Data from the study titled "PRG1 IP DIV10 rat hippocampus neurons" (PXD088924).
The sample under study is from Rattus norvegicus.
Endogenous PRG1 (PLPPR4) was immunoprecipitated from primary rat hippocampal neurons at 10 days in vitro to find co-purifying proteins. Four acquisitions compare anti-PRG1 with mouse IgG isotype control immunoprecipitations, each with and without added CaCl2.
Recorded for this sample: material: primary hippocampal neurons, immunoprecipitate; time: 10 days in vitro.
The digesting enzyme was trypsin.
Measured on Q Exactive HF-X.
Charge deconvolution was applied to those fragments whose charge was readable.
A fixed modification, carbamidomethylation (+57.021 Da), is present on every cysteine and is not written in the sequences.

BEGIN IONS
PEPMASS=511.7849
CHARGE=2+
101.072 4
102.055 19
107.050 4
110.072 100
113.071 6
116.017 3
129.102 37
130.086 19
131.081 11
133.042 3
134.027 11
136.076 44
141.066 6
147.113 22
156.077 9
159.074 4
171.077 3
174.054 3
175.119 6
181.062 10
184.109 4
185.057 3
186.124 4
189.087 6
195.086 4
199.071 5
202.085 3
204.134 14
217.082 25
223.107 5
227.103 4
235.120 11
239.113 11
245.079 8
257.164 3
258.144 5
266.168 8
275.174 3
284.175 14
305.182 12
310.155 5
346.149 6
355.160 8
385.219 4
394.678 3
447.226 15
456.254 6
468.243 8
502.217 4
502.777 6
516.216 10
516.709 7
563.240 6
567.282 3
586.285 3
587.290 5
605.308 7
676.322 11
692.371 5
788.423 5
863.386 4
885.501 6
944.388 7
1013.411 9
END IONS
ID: HPQELLASK [high]
Mods: none
Formula: C45H75N13O14
Mass error: -0.4 ppm
Explained intensity: 43%
Bonds covered: 5 of 8
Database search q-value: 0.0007
From protein: Carboxylic ester hydrolase (Ces2j, D3ZP14)
Observed mass: 1021.555 Da
Order taken from the database: Q3-L5, A7-S8
Fragment ions: [(101.072, "Imm-Q"), (102.055, "Imm-E"), (110.072, "Imm-H"), (129.102, "y1-H2O"), (130.086, "y1-NH3"), (147.113, "y1"), (235.120, "b2"), (305.182, "y3"), (346.149, "b3-NH3"), (355.160, "int PQE"), (468.243, "int PQEL"), (502.777, "parent-H2O++"), (587.290, "b5-H2O"), (605.308, "b5"), (885.501, "y8")]